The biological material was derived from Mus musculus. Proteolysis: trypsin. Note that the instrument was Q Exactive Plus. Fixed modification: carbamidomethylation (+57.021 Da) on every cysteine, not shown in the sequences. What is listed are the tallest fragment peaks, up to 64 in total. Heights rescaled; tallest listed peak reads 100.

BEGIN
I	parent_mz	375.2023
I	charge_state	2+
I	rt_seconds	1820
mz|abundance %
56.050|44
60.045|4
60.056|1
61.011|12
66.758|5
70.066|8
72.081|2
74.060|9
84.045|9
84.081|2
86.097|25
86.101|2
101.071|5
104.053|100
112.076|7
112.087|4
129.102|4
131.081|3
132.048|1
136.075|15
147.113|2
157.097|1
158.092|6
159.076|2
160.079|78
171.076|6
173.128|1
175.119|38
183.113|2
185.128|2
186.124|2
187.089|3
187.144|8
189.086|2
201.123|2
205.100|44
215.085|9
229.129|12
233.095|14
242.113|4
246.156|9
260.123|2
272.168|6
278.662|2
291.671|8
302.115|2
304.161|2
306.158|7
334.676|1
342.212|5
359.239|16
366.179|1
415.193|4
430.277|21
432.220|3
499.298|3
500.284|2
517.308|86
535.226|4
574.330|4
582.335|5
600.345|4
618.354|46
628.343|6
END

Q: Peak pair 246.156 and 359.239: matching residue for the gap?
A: Difference 113.083, in line with leucine or isoleucine (L/I) (residue mass 113.084).

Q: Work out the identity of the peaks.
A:
- imm S, 60.045
- imm T, 74.060
- imm L/I, 86.097
- imm M, 104.053
- imm R-NH3, 112.087
- internal SA-CO, 131.081
- y_1-NH3, 158.092
- internal SA, 159.076
- internal TS-H2O, 171.076
- y_1, 175.119
- internal AI, 185.128
- internal TS, 189.086
- a_2, 205.100
- b_2-H2O, 215.085
- y_2-NH3, 229.129
- b_2, 233.095
- internal TSA-H2O, 242.113
- y_2, 246.156
- internal TSA, 260.123
- b_3-H2O, 302.115
- y_3-NH3, 342.212
- y_3, 359.239
- y_4, 430.277
- y_5-H2O, 499.298
- y_5-NH3, 500.284
- y_5, 517.308
- y_6-H2O, 600.345
- y_6, 618.354

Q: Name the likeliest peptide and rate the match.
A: {"MTSAIAR": "99%"}